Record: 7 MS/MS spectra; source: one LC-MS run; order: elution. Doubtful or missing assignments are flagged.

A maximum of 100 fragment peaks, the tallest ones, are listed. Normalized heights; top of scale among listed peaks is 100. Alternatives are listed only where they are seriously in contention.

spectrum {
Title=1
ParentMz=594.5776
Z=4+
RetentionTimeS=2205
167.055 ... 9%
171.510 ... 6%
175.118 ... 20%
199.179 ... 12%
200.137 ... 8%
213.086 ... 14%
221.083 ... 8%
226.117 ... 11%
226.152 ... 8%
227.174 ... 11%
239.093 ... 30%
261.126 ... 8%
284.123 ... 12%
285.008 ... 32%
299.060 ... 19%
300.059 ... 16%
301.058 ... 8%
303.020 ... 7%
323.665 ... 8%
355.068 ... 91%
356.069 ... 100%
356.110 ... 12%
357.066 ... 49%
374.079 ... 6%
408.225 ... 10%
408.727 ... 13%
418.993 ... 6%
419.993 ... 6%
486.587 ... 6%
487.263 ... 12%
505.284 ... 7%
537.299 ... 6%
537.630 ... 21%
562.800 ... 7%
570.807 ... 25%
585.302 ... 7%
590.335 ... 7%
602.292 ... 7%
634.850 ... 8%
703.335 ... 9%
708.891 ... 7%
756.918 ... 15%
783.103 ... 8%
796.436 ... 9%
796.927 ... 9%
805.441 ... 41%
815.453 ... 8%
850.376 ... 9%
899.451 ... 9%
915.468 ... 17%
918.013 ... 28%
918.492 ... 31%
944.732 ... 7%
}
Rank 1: KPDAKPQPPFKPIDALNRGER via the M+1 peak, good, 85%; else none of these, speculative, 15%
Protein match: Uncharacterized protein (NITMOv2_0736, A0A0K2G984); Taxon: Nitrospira moscoviensis; Precursor neutral mass: 2374.281 Da (M+1 peak)
Ion assignments: 805.441 y14++, 918.013 y16++, 570.807 y10++, 537.630 y14+++ isotope, 175.118 y1+, 756.918 y13++, 408.727 y7++ isotope, 284.123 internal-PDA, 408.225 y7++, 796.436 y14-H2O++, 796.927 y14-NH3++, 634.850 y11++, 815.453 y7+, 226.152 b2+, 537.299 y14+++

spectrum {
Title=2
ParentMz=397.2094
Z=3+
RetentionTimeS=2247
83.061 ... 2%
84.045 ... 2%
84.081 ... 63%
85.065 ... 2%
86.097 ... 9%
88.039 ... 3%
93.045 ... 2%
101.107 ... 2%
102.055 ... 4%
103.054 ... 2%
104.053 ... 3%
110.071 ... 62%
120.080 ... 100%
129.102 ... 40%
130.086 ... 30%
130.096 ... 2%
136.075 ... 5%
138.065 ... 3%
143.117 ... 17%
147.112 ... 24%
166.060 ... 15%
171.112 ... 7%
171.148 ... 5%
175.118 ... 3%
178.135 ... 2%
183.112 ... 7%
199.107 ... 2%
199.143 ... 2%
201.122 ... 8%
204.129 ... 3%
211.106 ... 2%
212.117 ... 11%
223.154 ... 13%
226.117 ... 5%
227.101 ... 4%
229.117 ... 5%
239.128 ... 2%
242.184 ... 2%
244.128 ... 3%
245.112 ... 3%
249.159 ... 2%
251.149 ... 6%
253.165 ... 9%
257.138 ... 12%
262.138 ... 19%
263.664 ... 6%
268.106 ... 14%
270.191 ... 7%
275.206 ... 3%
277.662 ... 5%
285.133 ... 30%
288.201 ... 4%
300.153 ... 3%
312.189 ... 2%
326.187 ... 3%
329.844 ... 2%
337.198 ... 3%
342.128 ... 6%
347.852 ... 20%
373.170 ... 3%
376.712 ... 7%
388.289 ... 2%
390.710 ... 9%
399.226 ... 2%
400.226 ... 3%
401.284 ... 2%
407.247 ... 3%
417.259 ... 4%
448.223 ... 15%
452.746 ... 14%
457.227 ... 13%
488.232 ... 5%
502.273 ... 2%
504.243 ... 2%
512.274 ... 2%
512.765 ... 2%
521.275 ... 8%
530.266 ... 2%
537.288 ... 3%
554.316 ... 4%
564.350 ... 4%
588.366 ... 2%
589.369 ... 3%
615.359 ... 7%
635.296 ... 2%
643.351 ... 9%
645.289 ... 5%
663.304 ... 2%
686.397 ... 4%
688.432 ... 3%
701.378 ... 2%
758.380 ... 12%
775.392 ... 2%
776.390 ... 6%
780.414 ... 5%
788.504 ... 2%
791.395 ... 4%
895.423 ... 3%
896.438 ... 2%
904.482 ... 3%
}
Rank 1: FHIRFPEDK via the M+1 peak, firm, 99%
Protein match: NIL domain-containing protein (NITMOv2_2401, A0A0K2GCX8); Taxon: Nitrospira moscoviensis; Precursor neutral mass: 1188.606 Da (M+1 peak)
Ion assignments: 120.080 imm. F, 84.081 imm. K-NH3, 110.071 imm. H, 129.102 y1-H2O+, 130.086 y1-NH3+, 285.133 b2+, 147.112 y1+, 347.852 y8+++, 262.138 y2+, 452.746 y7++, 223.154 internal-HI-CO, 257.138 a2+, 86.097 imm. L/I, 521.275 y8++, 270.191 internal-IR, 342.128 internal-PED, 251.149 internal-HI, 488.232 y4+, 277.662 b4++, 417.259 internal-IRF, 102.055 imm. E, 227.101 internal-PE, 554.316 b4+, 791.395 y6+, 373.170 y3-H2O+, 537.288 b4-NH3+, 407.247 internal-HIR, 245.112 y2-NH3+, 88.039 imm. D, 244.128 y2-H2O+, 904.482 y7+, 101.107 imm. K, 199.107 internal-PE-CO, 84.045 imm. E-H2O, 512.765 y8-NH3++, 530.266 internal-RFPE, 635.296 y5+, 512.274 y8-H2O++, 701.378 b5+

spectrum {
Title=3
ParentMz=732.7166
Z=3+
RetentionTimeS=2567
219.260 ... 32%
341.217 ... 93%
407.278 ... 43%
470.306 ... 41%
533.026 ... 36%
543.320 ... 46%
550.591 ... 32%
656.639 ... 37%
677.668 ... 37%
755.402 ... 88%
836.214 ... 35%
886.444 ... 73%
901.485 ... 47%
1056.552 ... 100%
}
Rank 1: RSTVVPDMIGHTFAVHN(deam)GKK via the M+1 peak, fair, 80%; else none of these, speculative, 20%
Precursor neutral mass: 2195.128 Da (M+1 peak)
Ion assignments: 1056.552 b10+, 755.402 b7+, 886.444 b8+, 901.485 y8+, 543.320 b5+

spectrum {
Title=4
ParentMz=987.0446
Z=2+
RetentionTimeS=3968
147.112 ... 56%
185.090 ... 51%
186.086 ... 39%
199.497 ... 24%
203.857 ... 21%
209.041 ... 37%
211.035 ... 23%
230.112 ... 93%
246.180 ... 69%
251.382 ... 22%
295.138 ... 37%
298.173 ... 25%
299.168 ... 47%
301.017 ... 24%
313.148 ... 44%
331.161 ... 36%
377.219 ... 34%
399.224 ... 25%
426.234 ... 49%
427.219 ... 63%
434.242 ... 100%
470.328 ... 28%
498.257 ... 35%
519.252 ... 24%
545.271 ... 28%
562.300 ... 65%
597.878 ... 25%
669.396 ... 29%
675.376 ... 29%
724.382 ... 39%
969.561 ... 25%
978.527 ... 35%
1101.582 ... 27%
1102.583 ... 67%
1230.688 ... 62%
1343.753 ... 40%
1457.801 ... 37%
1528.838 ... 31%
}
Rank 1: QTTLANLKEGQLIQGMVK via the M+1 peak, firm, 99%
Protein match: Small ribosomal subunit protein bS1 (rpsA, A0A0K2G782); Taxon: Nitrospira moscoviensis; Precursor neutral mass: 1972.075 Da (M+1 peak)
Ion assignments: 434.242 y4+, 230.112 b2+, 246.180 y2+, 1102.583 y10+, 562.300 y5+, 427.219 b4-NH3+, 1230.688 y11+, 147.112 y1+, 426.234 b4-H2O+, 299.168 internal-LAN, 313.148 b3-H2O+, 1343.753 y12+, 186.086 internal-AN, 1457.801 y13+, 331.161 b3+, 498.257 b5-NH3+, 377.219 y3+, 1528.838 y14+, 675.376 y6+, 545.271 y5-NH3+

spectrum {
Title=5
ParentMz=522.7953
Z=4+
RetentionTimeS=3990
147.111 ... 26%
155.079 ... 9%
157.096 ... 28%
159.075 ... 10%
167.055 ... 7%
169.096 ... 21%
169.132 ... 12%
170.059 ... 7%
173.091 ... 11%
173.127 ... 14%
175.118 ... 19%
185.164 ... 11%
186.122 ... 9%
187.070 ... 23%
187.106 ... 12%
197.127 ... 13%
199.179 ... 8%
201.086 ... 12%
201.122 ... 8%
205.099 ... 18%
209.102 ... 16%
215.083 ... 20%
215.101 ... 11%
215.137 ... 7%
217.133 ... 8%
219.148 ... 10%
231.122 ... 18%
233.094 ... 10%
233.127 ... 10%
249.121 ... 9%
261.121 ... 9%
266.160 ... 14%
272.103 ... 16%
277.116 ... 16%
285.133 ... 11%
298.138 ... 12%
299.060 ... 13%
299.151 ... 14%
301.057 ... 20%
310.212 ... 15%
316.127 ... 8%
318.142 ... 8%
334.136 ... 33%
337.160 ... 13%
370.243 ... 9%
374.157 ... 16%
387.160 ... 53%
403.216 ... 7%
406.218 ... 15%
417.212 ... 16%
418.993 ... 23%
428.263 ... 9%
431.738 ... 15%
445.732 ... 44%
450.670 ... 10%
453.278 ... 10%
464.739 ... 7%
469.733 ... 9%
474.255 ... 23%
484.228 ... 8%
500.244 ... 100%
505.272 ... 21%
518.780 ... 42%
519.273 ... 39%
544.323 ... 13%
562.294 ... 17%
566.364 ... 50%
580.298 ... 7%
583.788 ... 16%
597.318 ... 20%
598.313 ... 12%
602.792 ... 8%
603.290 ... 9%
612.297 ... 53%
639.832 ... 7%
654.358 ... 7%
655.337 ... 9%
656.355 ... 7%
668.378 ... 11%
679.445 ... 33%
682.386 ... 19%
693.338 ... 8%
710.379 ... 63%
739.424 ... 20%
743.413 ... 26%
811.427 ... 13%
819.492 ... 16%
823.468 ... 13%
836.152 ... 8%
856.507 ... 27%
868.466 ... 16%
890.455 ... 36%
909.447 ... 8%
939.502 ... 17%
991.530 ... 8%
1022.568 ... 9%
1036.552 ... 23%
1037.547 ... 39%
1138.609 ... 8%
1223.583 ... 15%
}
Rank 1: AGKPVILVDASPAEAAFFRK via the M+1 peak, firm, 99%
Protein match: Cytochrome (NITMOv2_4827, A0A0K2GJR4); Taxon: Nitrospira moscoviensis; Precursor neutral mass: 2087.152 Da (M+1 peak)
Ion assignments: 566.364 b6+, 518.780 y9++, 1037.547 y9+ isotope, 679.445 b7+, 147.111 y1+, 1036.552 y9+, 169.096 b4-NH3++, 739.424 y6+, 939.502 y8+, 562.294 y10++, 868.466 y7+, 668.378 y5+, 453.278 b5+, 655.337 y12++, 217.133 y3-NH3++

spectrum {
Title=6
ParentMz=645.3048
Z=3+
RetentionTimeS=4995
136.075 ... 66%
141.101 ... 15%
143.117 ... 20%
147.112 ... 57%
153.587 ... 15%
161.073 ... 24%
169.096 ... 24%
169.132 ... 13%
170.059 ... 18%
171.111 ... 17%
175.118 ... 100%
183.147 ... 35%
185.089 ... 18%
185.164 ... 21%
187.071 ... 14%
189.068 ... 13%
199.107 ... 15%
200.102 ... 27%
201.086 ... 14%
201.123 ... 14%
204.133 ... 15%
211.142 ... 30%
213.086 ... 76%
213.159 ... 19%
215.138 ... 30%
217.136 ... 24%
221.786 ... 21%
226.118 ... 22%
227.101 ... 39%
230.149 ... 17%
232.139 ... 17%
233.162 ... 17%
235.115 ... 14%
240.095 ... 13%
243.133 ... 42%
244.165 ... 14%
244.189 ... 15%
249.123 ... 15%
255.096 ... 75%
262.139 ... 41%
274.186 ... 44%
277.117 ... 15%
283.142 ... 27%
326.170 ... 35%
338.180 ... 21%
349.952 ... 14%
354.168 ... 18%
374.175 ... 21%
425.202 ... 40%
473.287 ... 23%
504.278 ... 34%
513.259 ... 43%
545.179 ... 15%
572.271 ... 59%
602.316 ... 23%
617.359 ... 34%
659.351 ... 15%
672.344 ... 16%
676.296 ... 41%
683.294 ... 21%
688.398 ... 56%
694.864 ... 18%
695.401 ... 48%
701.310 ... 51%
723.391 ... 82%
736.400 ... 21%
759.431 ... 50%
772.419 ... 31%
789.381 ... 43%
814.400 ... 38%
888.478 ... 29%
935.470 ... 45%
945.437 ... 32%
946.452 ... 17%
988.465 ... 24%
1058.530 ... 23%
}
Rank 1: GMTKEEIAQMLEFYDK via the M+1 peak, firm, 99%
Protein match: Putative octaheme cytochrome c (NITMOv2_1281, A0A0K2GA08); Taxon: Nitrospira moscoviensis; Precursor neutral mass: 1932.893 Da (M+1 peak)
Ion assignments: 136.075 imm. Y, 572.271 y4+, 147.112 y1+, 701.310 y5+, 789.381 b7+, 676.296 b6+, 262.139 y2+, 425.202 y3+, 814.400 y6+, 945.437 y7+, 988.465 b9+, 161.073 a2+, 374.175 internal-MLE, 683.294 y5-H2O+, 189.068 b2+

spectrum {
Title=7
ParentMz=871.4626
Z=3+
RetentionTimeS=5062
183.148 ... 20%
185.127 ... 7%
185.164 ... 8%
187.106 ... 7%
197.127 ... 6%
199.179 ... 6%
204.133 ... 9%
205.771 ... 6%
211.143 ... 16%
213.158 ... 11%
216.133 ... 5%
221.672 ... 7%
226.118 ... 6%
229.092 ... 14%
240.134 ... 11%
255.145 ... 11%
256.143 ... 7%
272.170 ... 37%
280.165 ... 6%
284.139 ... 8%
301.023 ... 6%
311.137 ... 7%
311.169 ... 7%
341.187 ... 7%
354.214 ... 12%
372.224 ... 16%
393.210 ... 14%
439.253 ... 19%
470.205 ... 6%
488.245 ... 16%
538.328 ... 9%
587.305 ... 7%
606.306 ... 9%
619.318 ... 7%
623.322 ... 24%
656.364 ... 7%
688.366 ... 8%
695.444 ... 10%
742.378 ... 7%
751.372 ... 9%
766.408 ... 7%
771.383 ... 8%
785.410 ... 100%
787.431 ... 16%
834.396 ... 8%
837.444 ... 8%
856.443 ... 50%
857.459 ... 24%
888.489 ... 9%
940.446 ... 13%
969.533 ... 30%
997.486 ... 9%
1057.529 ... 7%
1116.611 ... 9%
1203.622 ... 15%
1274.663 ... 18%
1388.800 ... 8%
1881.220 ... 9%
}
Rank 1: GSKVPLLDVNNAEASFLAPTVSEPR via the M+1 peak, good, 95%
Protein match: PKD/Chitinase domain-containing protein (NITMOv2_3663, A0A0K2GGH1); Taxon: Nitrospira moscoviensis; Precursor neutral mass: 2611.366 Da (M+1 peak)
Ion assignments: 785.410 y7+, 856.443 y8+, 272.170 y2+, 969.533 y9+, 183.148 internal-PL-CO, 439.253 internal-PLLD, 1274.663 y12+, 488.245 y4+, 372.224 b4+, 211.143 internal-PL, 1203.622 y11+, 393.210 y7++, 229.092 internal-NN, 354.214 b4-H2O+, 255.145 b3-H2O+, 695.444 b7+, 1116.611 y10+, 688.366 y6+, 587.305 y5+, 187.106 internal-VS, 185.127 internal-LA, 197.127 internal-VP, 216.133 internal-SK

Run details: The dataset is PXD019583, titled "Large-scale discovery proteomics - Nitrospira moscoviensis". Sample source (organism): Nitrospira moscoviensis. Proteolysis was carried out with trypsin. Source instrument: Q Exactive.